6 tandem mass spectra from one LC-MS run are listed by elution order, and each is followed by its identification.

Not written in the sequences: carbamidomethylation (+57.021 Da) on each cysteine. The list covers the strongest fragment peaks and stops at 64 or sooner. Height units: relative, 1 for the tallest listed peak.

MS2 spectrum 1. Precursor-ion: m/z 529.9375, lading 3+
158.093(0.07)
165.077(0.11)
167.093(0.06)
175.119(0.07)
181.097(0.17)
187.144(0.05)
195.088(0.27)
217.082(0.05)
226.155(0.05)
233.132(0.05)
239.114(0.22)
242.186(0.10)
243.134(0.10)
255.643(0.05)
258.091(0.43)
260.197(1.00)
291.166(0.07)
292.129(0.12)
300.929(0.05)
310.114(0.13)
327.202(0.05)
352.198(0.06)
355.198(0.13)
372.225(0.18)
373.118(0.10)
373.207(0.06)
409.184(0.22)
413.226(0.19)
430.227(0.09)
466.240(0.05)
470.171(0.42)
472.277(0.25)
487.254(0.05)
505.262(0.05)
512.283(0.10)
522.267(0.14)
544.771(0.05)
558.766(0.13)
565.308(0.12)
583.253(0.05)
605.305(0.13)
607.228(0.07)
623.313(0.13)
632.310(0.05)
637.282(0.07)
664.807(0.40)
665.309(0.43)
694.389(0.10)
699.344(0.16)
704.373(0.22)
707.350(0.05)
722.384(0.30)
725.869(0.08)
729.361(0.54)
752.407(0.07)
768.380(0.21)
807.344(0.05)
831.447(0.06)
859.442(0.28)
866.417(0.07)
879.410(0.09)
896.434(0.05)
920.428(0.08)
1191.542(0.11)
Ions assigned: 167.09 a(2) | 195.09 b(2) | 242.19 y(2)-H2O | 258.09 int PC | 260.20 y(2) | 310.11 b(3) | 373.12 int CPD | 409.18 b(4) | 430.23 b(8)++ | 470.17 int PCPD | 472.28 y(4) | 522.27 b(5) | 558.77 b(10)++ | 583.25 int PCPDI | 605.31 b(6)-H2O | 623.31 b(6) | 632.31 y(5) | 664.81 b(12)++ | 665.31 b(12)++ M+1 | 694.39 a(7) | 704.37 b(7)-H2O | 722.38 b(7) | 725.87 y(13)++ | 729.36 y(6) | 831.45 a(8) | 859.44 b(8) | 866.42 y(7)
ID: HGDVITVHPCPDIK (prob. 99%)
Molecular formula: C69H110N20O21S; Matched intensity: 65%; Cleavages seen: 11 of 13; Neutral mass: 1586.791 Da

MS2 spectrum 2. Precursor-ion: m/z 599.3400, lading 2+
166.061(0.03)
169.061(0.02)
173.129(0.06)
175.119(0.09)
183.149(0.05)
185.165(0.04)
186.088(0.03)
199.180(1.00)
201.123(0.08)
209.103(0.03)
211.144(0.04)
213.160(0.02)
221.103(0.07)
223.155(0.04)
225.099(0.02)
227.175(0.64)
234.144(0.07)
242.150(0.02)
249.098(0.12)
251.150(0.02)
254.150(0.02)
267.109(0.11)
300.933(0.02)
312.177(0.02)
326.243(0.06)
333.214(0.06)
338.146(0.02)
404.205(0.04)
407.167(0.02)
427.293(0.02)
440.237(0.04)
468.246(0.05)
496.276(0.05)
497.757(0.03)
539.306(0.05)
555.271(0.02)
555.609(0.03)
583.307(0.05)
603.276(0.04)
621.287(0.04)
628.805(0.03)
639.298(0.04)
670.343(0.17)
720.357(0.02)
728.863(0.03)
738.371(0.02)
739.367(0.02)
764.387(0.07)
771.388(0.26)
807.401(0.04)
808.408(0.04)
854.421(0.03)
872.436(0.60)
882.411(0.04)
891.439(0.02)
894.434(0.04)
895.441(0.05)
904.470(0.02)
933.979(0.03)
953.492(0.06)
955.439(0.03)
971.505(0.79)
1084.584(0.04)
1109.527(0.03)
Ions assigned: 173.13 int VT-CO | 185.17 int IV-CO | 199.18 a(2) | 201.12 int VT | 213.16 int IV | 227.18 b(2) | 234.14 y(2) | 326.24 b(3) | 333.21 y(3) | 427.29 b(4) | 496.28 y(4) | 583.31 y(5) | 670.34 y(6) | 771.39 y(7) | 854.42 y(8)-H2O | 872.44 y(8) | 953.49 y(9)-H2O | 971.51 y(9) | 1084.58 y(10)
ID: LIVTTSSYVSK (prob. 99%)
Molecular formula: C54H92N12O18; Matched intensity: 70%; Cleavages seen: 9 of 10; Neutral mass: 1196.665 Da

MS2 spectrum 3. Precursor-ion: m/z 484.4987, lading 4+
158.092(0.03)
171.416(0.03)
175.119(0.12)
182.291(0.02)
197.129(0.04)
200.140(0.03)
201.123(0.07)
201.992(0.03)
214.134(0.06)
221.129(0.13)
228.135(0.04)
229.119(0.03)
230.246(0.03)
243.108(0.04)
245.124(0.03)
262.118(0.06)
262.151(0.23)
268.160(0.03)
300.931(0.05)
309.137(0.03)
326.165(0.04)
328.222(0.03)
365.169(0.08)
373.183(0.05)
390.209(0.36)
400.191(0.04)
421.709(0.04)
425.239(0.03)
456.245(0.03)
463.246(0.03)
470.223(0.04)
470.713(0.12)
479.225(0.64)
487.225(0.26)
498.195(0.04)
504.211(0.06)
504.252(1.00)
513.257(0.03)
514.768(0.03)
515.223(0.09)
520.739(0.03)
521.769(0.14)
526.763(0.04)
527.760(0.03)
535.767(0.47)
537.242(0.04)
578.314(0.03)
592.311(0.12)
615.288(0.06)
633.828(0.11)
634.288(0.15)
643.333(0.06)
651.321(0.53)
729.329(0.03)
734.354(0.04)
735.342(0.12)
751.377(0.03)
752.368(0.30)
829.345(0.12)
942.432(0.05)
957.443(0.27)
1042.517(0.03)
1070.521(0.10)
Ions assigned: 158.09 y(1)-NH3 | 175.12 y(1) | 200.14 int NI-CO | 201.12 int ID-CO | 228.14 int NI | 229.12 int ID | 243.11 int NQ | 245.12 y(2)-NH3 | 262.12 int FN | 262.15 y(2) | 326.17 y(5)++ | 328.22 int ILT | 365.17 b(6)++ | 373.18 y(3)-NH3 | 390.21 y(3) | 421.71 b(7)++ | 456.25 int NIDI | 470.22 b(8)-H2O++ | 470.71 b(8)-NH3++ | 479.23 b(8)++ | 487.23 y(4)-NH3 | 504.25 y(4) | 526.76 b(9)-H2O++ | 535.77 b(9)++ | 592.31 b(10)++ | 615.29 b(5) | 633.83 b(11)-H2O++ | 634.29 y(5)-NH3 | 651.32 y(5) | 729.33 b(6) | 734.35 y(6)-H2O | 735.34 y(6)-NH3 | 752.37 y(6) | 957.44 b(8) | 1070.52 b(9)
ID: KYEGHNIDILTFNQSR (prob. 99%)
Molecular formula: C85H131N25O27; Matched intensity: 81%; Cleavages seen: 11 of 15; Neutral mass: 1933.966 Da

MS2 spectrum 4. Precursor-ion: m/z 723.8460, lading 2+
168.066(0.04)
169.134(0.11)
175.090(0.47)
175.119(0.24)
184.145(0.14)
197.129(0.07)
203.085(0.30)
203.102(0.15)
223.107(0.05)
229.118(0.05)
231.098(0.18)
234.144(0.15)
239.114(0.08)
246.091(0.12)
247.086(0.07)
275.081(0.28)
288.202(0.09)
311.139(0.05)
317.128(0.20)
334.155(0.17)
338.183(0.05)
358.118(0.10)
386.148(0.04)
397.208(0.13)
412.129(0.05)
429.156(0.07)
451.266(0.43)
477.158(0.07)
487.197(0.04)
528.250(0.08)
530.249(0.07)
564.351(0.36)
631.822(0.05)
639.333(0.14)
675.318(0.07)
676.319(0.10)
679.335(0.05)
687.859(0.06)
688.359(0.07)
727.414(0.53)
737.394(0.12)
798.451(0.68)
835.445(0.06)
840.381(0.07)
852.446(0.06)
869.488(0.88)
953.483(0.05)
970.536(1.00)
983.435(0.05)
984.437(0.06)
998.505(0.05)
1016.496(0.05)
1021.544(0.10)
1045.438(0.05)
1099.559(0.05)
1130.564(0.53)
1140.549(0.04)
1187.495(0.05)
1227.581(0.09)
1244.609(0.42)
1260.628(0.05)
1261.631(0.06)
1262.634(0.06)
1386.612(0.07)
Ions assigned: 175.09 a(2) | 175.12 y(1) | 203.09 b(2) | 246.09 int MN | 247.09 int NC-CO | 275.08 int NC | 288.20 y(2) | 317.13 b(3) | 451.27 y(3) | 477.16 b(4) | 564.35 y(4) | 727.41 y(5) | 798.45 y(6) | 869.49 y(7) | 970.54 y(8) | 1130.56 y(9) | 1227.58 y(10)-NH3 | 1244.61 y(10)
ID: AMNCTAAYIYIR (prob. 99%)
Molecular formula: C63H99N17O18S2; Matched intensity: 66%; Cleavages seen: 10 of 11; Neutral mass: 1445.677 Da

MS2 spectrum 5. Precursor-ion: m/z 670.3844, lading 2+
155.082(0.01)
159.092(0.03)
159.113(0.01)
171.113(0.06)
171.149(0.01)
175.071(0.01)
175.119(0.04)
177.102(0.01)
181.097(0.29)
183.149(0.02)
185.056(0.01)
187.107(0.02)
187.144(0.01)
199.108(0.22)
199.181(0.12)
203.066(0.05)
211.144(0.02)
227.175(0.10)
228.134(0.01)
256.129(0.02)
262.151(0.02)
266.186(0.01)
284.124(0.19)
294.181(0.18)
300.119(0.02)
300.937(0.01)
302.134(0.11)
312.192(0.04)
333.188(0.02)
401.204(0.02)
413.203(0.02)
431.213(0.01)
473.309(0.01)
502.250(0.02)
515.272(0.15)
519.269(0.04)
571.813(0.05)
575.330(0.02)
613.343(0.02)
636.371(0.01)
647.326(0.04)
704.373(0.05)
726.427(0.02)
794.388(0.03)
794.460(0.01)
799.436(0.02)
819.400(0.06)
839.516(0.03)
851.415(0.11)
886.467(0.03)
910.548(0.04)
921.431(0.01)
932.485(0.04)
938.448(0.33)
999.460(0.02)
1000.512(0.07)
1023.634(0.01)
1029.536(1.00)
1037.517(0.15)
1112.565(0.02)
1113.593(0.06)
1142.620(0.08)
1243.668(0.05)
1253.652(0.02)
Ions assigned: 199.18 a(2) | 227.18 b(2) | 473.31 y(4) | 636.37 y(5) | 799.44 y(6) | 886.47 y(7) | 1000.51 y(8) | 1113.59 y(9)
ID: LLINSYYNIVK (prob. 90%)
Molecular formula: C64H102N14O17; Matched intensity: 9%; Cleavages seen: 6 of 10; Neutral mass: 1338.754 Da
Likely co-fragmented peptide: DSVVSGFQWASR, 2+, precursor 669.83. Ions: 175.12 y(1) | 203.07 b(2) | 262.15 y(2) | 302.13 b(3) | 333.19 y(3) | 401.20 b(4) | 519.27 y(4) | 647.33 y(5) | 851.42 y(7) | 938.45 y(8) | 1037.52 y(9)

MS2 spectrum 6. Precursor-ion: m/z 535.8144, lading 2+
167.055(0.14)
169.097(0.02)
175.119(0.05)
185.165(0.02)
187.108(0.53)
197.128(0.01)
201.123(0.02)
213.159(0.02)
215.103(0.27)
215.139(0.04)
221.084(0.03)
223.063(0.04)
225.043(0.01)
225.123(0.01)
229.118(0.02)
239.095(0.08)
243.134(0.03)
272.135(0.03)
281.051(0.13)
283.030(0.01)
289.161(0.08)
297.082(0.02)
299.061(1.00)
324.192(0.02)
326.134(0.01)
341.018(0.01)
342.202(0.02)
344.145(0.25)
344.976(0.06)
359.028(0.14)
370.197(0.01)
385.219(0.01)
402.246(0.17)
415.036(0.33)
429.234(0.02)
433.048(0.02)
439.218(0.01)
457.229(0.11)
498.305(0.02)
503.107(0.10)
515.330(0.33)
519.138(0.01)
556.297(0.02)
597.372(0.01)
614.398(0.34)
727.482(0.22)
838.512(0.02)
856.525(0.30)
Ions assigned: 175.12 y(1) | 185.17 int LV-CO | 187.11 a(2) | 201.12 int VE-CO | 213.16 int LV | 215.10 b(2) | 215.14 int EL-CO | 225.12 int EL-H2O | 229.12 int VE | 243.13 int EL | 272.14 y(2)-NH3 | 289.16 y(2) | 324.19 int VEL-H2O | 326.13 b(3)-H2O | 342.20 int VEL | 344.15 b(3) | 385.22 y(3)-NH3 | 402.25 y(3) | 429.23 a(4) | 439.22 b(4)-H2O | 457.23 b(4) | 498.31 y(4)-NH3 | 515.33 y(4) | 556.30 b(5) | 597.37 y(5)-NH3 | 614.40 y(5) | 727.48 y(6) | 838.51 y(7)-H2O | 856.53 y(7)
ID: DVELVLLNR (prob. 99%)
Molecular formula: C47H83N13O15; Matched intensity: 58%; Cleavages seen: 7 of 8; Neutral mass: 1069.614 Da

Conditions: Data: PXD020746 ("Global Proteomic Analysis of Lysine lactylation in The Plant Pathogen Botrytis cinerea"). Mycelia grown in YEPD, lysed in urea buffer, TCA/acetone precipitated, trypsin digested, high-pH reverse-phase fractionated, anti-lactyllysine immunoaffinity enriched; nanoLC C18 reversed-phase, Q Exactive Orbitrap data-dependent MS/MS. Experimental condition: organism: Botrytis cinerea; strain: B05.10; material: mycelium; genotype: wild type; medium: YEPD; extract: anti-lactyllysine enriched tryptic peptides. Digestion was done with trypsin. Precursors were fragmented using HCD; instrument: Q Exactive HF.